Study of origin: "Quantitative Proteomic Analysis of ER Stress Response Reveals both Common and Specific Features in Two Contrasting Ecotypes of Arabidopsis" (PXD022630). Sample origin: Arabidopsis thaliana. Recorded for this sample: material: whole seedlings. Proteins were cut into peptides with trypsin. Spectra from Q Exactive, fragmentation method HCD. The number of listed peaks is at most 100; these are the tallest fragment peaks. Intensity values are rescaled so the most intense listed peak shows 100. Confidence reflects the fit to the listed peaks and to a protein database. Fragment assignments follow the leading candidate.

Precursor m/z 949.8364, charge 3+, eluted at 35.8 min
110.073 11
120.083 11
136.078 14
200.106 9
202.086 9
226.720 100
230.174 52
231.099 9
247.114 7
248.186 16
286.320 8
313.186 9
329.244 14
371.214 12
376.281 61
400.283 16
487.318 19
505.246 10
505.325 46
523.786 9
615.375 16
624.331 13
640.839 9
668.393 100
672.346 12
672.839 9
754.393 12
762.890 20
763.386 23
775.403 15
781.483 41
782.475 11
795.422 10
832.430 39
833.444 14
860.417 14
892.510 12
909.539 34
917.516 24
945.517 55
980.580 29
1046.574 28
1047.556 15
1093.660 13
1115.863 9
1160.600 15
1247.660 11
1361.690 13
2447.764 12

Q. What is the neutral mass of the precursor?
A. Taking the proton mass 1.00728 off the m/z and then multiplying by 3 gives 2846.487 Da.

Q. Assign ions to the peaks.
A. y1 +K(+229.16) 376.281, y2 +E 505.325, y3 +Y 668.393, y4 +L 781.483, y5 +Q 909.539, y6 +A 980.580, y7 +L 1093.660, b1 +(+229.16)-V 329.244, b2 +A 400.283, b3 +S 487.318, b4 +Q 615.375, b5 +C(+57.02) 775.403, b6 +G 832.430, b7 +L 945.517, b8 +T 1046.574, b9 +N 1160.600, b10 +S 1247.660, b11 +N 1361.690, y5-NH3 892.510, a7 917.516, internal-AQ 200.106, internal-NS 202.086, internal-TE 231.099, imm Y 136.078, intact tag 230.174, y4 iso1 782.475, b6 iso1 833.444

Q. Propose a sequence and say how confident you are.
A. (+229.16)-VASQC(+57.02)GLTNSNYTELAQLYEK(+229.16)
Estimated probability: 99%